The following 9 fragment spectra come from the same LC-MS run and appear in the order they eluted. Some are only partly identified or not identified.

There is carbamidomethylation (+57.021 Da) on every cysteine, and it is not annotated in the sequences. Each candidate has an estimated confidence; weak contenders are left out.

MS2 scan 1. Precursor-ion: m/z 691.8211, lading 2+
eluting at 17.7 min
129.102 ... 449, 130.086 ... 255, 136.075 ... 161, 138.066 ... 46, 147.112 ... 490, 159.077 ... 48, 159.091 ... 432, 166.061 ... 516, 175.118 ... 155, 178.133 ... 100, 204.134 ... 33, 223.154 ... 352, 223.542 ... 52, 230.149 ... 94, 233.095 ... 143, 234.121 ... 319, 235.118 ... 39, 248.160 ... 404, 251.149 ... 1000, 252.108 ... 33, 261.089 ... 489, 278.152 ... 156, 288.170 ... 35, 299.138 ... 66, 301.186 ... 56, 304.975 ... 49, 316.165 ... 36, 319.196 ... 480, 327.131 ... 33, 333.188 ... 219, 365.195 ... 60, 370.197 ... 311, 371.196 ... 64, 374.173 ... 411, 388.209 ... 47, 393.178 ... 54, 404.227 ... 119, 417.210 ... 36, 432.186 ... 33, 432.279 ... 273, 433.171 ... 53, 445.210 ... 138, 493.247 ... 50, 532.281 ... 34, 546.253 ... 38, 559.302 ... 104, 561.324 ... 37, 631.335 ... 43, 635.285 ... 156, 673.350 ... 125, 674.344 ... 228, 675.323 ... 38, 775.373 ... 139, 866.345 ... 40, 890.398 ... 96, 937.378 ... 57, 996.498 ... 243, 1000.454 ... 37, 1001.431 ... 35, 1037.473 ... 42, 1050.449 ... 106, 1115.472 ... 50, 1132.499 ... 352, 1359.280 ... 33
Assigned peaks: no assignments
Putative IDs: unidentified
Neutral mass: 1381.628 Da

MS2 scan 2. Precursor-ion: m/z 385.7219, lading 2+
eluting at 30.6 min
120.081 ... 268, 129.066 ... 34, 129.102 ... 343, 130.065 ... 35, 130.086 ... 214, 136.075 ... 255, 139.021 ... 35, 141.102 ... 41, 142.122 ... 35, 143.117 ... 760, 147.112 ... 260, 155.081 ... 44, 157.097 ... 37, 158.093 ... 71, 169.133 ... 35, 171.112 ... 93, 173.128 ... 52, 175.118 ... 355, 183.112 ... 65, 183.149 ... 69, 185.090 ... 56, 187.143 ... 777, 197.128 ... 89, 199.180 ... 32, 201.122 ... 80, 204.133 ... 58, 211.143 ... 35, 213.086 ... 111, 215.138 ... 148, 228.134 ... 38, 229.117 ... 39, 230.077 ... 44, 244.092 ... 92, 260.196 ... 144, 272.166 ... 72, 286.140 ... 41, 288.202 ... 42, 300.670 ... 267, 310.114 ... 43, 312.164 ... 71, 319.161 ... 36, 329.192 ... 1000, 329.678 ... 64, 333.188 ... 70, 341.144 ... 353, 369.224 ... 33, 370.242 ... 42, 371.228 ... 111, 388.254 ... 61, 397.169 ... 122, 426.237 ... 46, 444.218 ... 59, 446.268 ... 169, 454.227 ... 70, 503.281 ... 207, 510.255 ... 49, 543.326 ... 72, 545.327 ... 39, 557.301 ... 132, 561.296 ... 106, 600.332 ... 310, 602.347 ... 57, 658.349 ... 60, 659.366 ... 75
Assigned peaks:
- 147.112: y1
- 260.196: y2
- 388.254: y3
- 503.281: y4
- 600.332: y5
- 300.670: y5++
- 171.112: b2
- 129.102: y1-H2O
- 130.086: y1-NH3
- 370.242: y3-H2O
- 371.228: y3-NH3
- 143.117: a2
- 341.144: int PDQ
- 454.227: int LPDQ
Putative IDs:
#1 GLPDQLK | medium
Neutral mass: 769.429 Da

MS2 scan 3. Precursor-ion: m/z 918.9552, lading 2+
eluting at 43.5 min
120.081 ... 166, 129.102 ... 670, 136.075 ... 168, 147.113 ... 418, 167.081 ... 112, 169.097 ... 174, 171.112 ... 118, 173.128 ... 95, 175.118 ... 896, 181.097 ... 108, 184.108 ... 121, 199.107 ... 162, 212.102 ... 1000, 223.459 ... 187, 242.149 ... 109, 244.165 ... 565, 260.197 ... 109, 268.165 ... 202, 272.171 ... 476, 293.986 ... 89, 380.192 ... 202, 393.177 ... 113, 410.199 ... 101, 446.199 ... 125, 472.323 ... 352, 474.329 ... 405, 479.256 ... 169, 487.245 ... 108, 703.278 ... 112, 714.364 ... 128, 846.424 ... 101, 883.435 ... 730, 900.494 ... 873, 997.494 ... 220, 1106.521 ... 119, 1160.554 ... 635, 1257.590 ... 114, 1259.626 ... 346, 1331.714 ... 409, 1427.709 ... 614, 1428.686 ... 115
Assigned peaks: no assignments
Putative IDs: no confident match
Neutral mass: 1835.896 Da

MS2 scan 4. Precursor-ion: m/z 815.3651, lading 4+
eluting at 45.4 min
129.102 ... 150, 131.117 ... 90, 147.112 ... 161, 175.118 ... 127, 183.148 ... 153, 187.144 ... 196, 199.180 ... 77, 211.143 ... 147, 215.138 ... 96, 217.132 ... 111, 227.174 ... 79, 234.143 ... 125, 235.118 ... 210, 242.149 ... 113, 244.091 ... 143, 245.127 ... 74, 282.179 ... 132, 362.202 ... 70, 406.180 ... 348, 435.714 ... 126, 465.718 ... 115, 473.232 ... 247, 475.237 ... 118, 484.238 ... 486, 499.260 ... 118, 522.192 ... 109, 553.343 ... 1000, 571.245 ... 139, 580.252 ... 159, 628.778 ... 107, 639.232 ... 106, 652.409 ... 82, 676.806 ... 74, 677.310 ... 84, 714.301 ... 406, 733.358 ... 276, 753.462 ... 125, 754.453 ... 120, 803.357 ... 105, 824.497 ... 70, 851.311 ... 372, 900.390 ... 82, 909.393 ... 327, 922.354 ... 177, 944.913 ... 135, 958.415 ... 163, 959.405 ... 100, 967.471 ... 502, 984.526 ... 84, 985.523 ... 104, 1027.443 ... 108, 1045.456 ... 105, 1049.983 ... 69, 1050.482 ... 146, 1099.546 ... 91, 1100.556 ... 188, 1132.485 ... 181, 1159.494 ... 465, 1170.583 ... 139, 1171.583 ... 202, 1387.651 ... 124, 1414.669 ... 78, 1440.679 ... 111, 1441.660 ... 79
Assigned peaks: no assignments
Putative IDs: none found
Neutral mass: 3257.431 Da
Several fragments fit a peptide of similar m/z: TLNEADCATVPPAIR, 2+, precursor 814.40. Ions: y1 175.118, b2 215.138, y5 553.343, y6 652.409, y7 753.462, y8 824.497, y9 984.526

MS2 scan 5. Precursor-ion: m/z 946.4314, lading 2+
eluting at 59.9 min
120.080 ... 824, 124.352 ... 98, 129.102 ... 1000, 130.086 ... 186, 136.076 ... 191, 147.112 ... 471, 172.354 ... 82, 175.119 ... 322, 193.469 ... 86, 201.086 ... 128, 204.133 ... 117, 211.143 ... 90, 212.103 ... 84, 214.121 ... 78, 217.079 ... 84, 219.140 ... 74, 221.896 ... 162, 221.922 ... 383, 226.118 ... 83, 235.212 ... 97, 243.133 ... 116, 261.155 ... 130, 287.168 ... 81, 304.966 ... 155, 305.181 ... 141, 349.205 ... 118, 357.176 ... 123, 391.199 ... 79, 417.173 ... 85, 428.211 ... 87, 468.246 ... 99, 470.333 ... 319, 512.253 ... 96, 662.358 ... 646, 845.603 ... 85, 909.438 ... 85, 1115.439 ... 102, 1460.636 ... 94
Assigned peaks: no assignments
Putative IDs: no peptide assigned
Neutral mass: 1890.848 Da

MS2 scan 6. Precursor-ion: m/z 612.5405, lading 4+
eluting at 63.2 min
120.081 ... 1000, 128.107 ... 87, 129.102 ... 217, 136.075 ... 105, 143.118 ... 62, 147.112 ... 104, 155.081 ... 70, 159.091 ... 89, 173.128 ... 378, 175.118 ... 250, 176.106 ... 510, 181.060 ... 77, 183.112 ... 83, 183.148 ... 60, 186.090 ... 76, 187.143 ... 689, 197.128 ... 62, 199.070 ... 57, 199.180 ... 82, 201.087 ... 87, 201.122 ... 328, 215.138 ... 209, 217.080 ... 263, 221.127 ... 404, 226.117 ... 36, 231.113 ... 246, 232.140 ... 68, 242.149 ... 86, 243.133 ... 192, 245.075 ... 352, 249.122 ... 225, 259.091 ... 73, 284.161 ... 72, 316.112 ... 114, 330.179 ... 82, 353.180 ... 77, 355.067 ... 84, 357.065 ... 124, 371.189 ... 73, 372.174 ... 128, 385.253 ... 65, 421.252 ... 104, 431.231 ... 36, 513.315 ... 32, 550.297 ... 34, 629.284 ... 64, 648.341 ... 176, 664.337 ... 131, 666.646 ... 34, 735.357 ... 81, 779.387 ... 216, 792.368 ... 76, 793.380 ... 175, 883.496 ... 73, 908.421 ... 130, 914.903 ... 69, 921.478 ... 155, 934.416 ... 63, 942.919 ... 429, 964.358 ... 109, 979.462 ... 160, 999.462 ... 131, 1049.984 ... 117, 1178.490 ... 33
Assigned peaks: no assignments
Putative IDs: no reliable match
Neutral mass: 2446.133 Da

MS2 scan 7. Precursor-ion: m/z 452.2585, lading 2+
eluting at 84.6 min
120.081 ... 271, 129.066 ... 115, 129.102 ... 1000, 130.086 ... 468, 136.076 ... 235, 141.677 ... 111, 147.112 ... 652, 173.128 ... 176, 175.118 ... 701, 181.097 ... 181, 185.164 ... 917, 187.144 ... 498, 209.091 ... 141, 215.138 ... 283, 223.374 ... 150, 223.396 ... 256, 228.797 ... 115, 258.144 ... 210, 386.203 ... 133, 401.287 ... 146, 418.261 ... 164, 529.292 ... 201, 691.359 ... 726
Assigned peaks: no assignments
Putative IDs: not identified
Neutral mass: 902.502 Da

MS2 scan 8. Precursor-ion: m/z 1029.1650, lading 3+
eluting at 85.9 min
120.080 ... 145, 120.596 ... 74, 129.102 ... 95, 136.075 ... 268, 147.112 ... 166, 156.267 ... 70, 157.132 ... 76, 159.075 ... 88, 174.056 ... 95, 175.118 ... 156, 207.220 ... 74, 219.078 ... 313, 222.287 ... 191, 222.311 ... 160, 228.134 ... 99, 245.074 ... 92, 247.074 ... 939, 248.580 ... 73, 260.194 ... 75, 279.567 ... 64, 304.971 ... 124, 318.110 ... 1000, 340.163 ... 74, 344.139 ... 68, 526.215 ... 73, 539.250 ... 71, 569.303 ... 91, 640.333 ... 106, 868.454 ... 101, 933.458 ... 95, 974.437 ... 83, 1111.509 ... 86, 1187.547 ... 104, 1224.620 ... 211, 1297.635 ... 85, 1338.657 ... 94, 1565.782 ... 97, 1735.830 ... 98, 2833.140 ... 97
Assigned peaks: no assignments
Putative IDs: unidentified
Neutral mass: 3084.473 Da

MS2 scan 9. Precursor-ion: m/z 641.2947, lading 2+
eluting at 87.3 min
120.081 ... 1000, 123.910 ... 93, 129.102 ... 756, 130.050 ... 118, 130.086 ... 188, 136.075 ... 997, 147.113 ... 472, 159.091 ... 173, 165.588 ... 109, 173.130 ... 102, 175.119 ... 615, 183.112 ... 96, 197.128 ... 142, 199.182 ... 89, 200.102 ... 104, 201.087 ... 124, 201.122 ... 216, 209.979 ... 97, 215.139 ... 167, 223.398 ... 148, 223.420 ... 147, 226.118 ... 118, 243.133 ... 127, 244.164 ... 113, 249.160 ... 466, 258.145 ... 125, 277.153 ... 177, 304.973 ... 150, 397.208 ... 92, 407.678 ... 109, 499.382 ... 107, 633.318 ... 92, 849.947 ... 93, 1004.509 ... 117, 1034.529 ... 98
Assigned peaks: no assignments
Putative IDs: unknown
Neutral mass: 1280.575 Da

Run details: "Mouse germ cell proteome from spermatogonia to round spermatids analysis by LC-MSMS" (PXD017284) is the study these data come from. The sample was prepared from Mus musculus. Sample conditions: material: male germ cells; fraction: fraction 1. Enzymatic digestion was performed using trypsin. Tandem mass spectra were obtained on Q Exactive HF by means of HCD fragmentation.